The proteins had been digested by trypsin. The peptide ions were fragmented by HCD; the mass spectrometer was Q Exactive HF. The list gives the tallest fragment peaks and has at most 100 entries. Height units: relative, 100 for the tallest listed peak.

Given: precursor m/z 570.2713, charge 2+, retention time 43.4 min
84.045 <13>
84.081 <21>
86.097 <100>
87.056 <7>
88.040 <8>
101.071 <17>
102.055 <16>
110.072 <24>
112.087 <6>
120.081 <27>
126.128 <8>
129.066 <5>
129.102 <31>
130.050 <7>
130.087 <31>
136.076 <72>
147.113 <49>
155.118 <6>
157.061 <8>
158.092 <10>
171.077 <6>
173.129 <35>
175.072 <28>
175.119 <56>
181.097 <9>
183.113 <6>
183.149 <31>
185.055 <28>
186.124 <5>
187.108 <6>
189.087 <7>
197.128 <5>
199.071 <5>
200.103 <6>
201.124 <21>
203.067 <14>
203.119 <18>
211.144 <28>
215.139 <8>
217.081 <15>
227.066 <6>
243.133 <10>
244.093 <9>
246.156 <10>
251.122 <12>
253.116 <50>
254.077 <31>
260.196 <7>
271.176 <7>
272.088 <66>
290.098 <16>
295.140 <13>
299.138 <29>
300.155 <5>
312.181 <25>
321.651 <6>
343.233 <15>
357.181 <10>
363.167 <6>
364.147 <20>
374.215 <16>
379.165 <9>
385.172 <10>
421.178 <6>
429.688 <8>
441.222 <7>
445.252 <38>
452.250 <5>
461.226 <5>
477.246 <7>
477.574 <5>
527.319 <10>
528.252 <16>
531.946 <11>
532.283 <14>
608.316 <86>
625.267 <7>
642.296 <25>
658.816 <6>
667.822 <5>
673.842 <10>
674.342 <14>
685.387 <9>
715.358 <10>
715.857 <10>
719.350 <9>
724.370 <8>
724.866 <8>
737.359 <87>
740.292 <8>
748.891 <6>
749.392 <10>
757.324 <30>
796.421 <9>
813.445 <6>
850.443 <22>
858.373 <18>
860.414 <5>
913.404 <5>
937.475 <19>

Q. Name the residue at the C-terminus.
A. Arginine, R.

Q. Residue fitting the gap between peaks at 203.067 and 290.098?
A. The two peaks differ by 87.031; this matches serine (S), residue mass 87.032.

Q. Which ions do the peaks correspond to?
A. [(175.119, "y1"), (246.156, "y2"), (374.215, "y3"), (445.252, "y4"), (608.316, "y5"), (737.359, "y6"), (850.443, "y7"), (937.475, "y8"), (203.067, "b2"), (290.098, "b3"), (158.092, "y1-NH3"), (719.350, "y6-H2O"), (185.055, "b2-H2O"), (272.088, "b3-H2O"), (385.172, "b4-H2O"), (88.040, "a1"), (175.072, "a2"), (363.167, "internal YAQ"), (84.045, "immonium E-H2O"), (86.097, "immonium L/I"), (101.071, "immonium Q"), (102.055, "immonium E"), (112.087, "immonium R-NH3"), (136.076, "immonium Y")]

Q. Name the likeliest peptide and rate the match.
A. DSSLEYAQAR [near certain]

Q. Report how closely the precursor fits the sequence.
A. The m/z calculates to 570.2700, so the error is +2.3 ppm.